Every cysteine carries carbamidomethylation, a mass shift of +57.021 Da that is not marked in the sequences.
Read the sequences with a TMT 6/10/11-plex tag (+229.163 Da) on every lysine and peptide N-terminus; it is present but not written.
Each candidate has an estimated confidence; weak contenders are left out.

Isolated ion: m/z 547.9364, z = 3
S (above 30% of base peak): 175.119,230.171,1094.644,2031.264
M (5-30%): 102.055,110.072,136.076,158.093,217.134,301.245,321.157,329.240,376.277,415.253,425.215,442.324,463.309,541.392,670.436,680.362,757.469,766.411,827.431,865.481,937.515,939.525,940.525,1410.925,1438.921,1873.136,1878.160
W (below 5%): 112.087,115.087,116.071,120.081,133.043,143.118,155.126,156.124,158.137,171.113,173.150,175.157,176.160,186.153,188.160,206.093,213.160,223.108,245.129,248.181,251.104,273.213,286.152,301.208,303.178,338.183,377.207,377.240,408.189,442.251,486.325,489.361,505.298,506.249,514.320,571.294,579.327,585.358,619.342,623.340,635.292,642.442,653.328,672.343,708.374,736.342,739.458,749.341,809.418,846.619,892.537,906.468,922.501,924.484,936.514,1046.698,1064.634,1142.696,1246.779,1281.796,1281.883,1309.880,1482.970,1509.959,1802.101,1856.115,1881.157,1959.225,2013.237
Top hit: M[Oxidation]EETPTEYLQR
Estimated confidence: 0.90
Alternative assignments: none
Modifications: oxidation on M1 | Theoretical neutral mass: 1640.7919 Da | Intensity explained: 23% | Bonds covered: 9 of 10 | Order taken from the database: Y8-L9
What each peak is: y(1) +R at 175.119, y(2) +Q at 303.178, y(4) +YL at 579.327, y(5) +E at 708.374, y(6) +T at 809.418, y(7) +P at 906.468, b(1) +M[Oxidation] at 377.207, b(2) +E at 506.249, b(3) +E at 635.292, b(4) +T at 736.342, y(1)-NH3 at 158.093, y(2)-NH3 at 286.152, b(2)-CH4SO at 442.251, b(3)-CH4SO at 571.294, b(4)-CH4SO at 672.343, imm E at 102.055, imm R-NH3 at 112.087, imm Y at 136.076, intact tag at 230.171

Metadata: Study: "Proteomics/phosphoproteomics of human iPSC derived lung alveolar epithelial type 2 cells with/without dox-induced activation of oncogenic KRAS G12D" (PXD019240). Taxon: Homo sapiens. Proteins were proteolysed with trypsin. The instrument in this experiment was Q Exactive HF-X. Multiply charged fragments may be listed at their singly charged m/z, since the data were charge-deconvoluted.